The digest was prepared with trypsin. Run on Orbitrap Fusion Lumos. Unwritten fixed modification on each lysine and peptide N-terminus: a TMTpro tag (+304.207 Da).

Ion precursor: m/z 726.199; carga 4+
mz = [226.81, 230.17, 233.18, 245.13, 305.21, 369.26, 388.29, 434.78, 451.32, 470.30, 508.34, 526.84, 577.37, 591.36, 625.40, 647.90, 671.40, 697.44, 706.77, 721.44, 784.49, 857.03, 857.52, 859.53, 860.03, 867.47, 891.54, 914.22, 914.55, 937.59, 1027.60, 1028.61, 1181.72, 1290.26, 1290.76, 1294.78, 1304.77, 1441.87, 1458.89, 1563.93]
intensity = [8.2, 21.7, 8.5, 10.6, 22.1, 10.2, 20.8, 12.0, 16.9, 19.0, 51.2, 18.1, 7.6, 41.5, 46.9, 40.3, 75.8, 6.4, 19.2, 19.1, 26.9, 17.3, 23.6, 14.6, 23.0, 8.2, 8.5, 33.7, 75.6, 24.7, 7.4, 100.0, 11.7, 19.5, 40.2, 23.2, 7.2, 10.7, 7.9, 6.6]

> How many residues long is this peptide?
Peptide length = 14 residues.

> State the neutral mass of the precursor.
2900.767 Da, which is the difference m/z − 1.00728 multiplied by 4.

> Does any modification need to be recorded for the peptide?
No, nothing to report.

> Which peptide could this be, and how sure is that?
KMALELFKPFIYGK - very strong

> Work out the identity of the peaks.
451.32 (y1) | 508.34 (y2) | 671.40 (y3) | 784.49 (y4) | 1028.61 (y6) | 369.26 (b1++) | 434.78 (b2++) | 470.30 (b3++) | 526.84 (b4++) | 1181.72 (b5) | 591.36 (b5++) | 647.90 (b6++) | 1441.87 (b7) | 721.44 (b7++) | 937.59 (b8++) | 625.40 (b8+++) | 706.77 (b10+++) | 245.13 (internal PF) | 305.21 (cleaved tag)

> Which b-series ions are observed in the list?
b1, b2, b3, b4, b5, b6, b7, b8 and b10.

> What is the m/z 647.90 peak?
The signal at m/z 647.90 is annotated b6++: the first 6 residues (KMALEL), charge 2+.

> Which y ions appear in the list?
y1, y2, y3, y4 and y6.